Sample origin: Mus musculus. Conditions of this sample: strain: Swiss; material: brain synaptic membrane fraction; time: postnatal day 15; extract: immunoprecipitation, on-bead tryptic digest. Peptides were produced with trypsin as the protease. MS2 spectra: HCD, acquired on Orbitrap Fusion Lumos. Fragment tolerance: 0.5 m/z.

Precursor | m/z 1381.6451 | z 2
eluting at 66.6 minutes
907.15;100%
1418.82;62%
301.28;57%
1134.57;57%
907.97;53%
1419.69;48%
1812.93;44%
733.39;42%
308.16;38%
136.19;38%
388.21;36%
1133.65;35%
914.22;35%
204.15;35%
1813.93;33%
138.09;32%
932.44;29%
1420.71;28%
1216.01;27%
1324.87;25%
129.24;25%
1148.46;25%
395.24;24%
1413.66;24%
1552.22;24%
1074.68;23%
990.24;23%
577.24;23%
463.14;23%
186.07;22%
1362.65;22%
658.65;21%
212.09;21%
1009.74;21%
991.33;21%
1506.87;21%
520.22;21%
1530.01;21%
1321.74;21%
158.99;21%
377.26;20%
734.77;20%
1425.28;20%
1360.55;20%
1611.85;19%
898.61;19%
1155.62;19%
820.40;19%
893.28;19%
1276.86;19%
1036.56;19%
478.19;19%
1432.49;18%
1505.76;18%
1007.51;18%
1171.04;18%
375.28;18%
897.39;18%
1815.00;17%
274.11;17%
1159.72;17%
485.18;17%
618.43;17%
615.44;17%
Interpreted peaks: [(204.15, "y2 +GK"), (301.28, "y3 +P"), (388.21, "y4 +S"), (733.39, "y7 +PTF"), (820.40, "y8 +S"), (1036.56, "y10 +SE"), (1133.65, "y11 +P"), (1321.74, "y13 +ST"), (1418.82, "y14 +P"), (1505.76, "y15 +S"), (1812.93, "y18 +PPL"), (907.15, "y18 2+"), (308.16, "b3 +GYS"), (186.07, "y2-H2O"), (1611.85, "b16-H2O"), (1413.66, "a14"), (618.43, "b5 or y6-H2O"), (932.44, "b9-H2O or y9-NH3"), (136.19, "Imm-Y"), (1419.69, "y14 iso1"), (1506.87, "y15 iso1")]
First choice: GYSYFTGSSPPLSPSTPSESPTFSPGK
Probability correct: 0.99
Mass error: -0.1 ppm
Cleavages seen: 12 of 26
Taxon: Mus musculus
Precursor neutral mass: 2761.276 Da